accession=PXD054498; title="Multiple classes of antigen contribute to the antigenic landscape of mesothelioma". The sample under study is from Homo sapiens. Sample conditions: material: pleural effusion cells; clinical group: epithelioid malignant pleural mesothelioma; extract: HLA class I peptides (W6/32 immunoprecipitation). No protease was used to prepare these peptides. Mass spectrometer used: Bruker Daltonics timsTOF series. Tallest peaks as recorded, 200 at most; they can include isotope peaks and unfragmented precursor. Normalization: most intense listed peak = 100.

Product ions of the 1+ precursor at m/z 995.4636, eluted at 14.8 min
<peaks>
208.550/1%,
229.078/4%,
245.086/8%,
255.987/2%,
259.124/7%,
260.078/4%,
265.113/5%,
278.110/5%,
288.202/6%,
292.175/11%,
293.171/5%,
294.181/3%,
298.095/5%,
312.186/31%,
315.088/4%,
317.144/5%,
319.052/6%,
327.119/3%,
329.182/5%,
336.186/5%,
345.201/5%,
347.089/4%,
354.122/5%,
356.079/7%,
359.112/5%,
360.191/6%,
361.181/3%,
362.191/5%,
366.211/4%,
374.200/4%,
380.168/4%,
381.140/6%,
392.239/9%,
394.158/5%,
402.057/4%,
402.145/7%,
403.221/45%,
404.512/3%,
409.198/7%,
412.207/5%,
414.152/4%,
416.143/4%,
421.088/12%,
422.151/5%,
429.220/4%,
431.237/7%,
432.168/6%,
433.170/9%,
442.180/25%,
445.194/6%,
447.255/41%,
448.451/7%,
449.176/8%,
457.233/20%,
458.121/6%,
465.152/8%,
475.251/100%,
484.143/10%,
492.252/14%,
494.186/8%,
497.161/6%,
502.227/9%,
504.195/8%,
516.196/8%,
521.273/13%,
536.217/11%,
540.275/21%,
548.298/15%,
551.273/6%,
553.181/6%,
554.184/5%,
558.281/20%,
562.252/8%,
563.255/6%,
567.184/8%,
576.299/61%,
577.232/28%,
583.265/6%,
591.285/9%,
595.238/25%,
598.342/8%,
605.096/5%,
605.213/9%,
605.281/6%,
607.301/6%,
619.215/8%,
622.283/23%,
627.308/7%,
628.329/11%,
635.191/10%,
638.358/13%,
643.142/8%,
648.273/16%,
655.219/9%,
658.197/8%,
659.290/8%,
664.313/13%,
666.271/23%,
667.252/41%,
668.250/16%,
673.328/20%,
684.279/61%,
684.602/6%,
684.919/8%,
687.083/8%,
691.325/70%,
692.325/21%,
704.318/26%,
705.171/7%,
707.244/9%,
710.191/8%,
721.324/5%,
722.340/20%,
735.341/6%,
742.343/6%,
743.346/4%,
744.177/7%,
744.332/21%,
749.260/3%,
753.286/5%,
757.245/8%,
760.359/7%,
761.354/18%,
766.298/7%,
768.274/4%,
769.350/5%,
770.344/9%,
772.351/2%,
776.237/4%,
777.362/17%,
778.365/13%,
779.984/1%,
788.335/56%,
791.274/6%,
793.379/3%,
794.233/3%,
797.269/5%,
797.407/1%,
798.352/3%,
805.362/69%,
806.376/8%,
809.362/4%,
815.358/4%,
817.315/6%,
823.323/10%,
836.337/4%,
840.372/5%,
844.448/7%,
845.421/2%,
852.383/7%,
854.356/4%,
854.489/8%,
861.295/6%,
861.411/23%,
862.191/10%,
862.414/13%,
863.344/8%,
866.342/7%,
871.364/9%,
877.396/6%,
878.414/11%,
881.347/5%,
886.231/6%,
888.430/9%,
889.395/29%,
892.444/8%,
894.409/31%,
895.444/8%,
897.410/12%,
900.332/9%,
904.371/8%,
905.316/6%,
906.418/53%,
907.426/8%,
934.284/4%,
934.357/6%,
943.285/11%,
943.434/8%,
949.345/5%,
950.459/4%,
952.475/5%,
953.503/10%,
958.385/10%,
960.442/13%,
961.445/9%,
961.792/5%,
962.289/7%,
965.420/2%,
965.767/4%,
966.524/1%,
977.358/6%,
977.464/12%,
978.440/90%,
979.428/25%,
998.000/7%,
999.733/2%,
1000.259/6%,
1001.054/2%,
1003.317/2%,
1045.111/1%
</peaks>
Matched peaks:
m/z 475.25: b4
m/z 978.44: parent-NH3
m/z 691.33: b6
m/z 805.36: b7
m/z 684.28: y6
m/z 576.30: b5
m/z 788.34: b7-NH3
m/z 906.42: b8
m/z 447.26: a4
m/z 667.25: y6-NH3
m/z 894.41: y8
m/z 312.19: b3
m/z 889.40: b8-NH3
m/z 704.32: int(PLYTDN)
m/z 979.43: parent-NH3 isotope
m/z 666.27: y6-H2O
m/z 692.33: b6 isotope
m/z 558.28: b5-H2O
m/z 457.23: b4-H2O
m/z 777.36: a7
m/z 668.25: y6-NH3 isotope
m/z 548.30: a5
m/z 778.37: a7 isotope
m/z 977.46: parent-H2O
m/z 878.41: a8
m/z 494.19: int(YTDN)
m/z 907.43: b8 isotope
m/z 504.20: y5-NH3
m/z 806.38: b7 isotope
m/z 877.40: y8-NH3
m/z 432.17: int(TDNT)
m/z 265.11: int(YT)
m/z 374.20: int(PLY)
Proposed sequence: TPLYTDNTA, probability 0.99
Modified residues: none
Chemical formula: C43H66N10O17
Calculated monoisotopic mass: 994.4607 Da
Error: -4.4 ppm
From protein: Pre-mRNA-processing-splicing factor 8 (PRPF8, Q6P2Q9)
Neutral mass: 994.456 Da